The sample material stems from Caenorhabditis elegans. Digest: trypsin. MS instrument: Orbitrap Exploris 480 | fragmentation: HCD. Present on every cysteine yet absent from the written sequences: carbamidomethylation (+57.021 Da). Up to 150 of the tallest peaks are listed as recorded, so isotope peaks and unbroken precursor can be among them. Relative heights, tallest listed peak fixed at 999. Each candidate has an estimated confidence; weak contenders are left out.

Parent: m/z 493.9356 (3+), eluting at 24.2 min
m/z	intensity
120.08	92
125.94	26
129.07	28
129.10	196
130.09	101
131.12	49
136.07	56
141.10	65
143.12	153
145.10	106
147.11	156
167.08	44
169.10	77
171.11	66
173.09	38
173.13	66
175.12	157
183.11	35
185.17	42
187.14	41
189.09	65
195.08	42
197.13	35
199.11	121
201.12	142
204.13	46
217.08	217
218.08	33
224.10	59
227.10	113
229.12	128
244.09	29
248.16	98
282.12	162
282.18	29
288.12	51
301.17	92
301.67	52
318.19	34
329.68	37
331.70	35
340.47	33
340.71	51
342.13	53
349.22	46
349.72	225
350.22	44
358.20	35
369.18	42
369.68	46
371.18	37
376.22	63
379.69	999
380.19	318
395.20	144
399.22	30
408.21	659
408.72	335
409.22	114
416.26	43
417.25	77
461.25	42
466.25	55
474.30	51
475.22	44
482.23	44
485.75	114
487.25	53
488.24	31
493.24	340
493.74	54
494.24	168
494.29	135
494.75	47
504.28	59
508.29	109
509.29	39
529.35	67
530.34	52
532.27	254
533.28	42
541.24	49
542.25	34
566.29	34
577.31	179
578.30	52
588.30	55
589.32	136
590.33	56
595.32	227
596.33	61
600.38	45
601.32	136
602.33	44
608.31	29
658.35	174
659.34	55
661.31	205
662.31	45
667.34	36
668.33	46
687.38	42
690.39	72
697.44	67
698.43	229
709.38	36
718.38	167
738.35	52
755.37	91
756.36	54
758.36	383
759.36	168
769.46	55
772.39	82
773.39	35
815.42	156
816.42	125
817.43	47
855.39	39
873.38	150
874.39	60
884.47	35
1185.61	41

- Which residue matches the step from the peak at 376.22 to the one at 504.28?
  The spacing of 128.06 matches glutamine (Q), whose residue mass is 128.06.

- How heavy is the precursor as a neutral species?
  Computed: 1478.785 Da. Method: (m/z − 1.00728) × 3.

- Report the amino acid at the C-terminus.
  Lysine, symbol K.

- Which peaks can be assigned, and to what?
  147.11 is y1, 248.16 is y2, 376.22 is y3, 504.28 is y4, 601.32 is y5, 301.17 is y5²⁺, 658.35 is y6, 329.68 is y6²⁺, 772.39 is y7, 282.12 is b3, 395.20 is b4, 508.29 is b5, 595.32 is b6, 667.34 is b13²⁺, 129.10 is y1-H2O, 130.09 is y1-NH3, 358.20 is y3-H2O, 487.25 is y4-NH3, 755.37 is y7-NH3, 577.31 is b6-H2O, 690.39 is b7-H2O, 608.31 is b12-NH3²⁺, 301.67 is y5²⁺ isotope, 509.29 is b5 isotope, 578.30 is b6-H2O isotope, 596.33 is b6 isotope, 659.34 is y6 isotope, 756.36 is y7-NH3 isotope

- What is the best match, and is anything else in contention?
  SGHILSLNGPQQTK 99%

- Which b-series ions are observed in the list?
  b3, b4, b5, b6 and b13.

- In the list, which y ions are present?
  y1, y2, y3, y4, y5, y6 and y7.

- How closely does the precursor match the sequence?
  m/z (calc) = 493.9353; error = +0.6 ppm.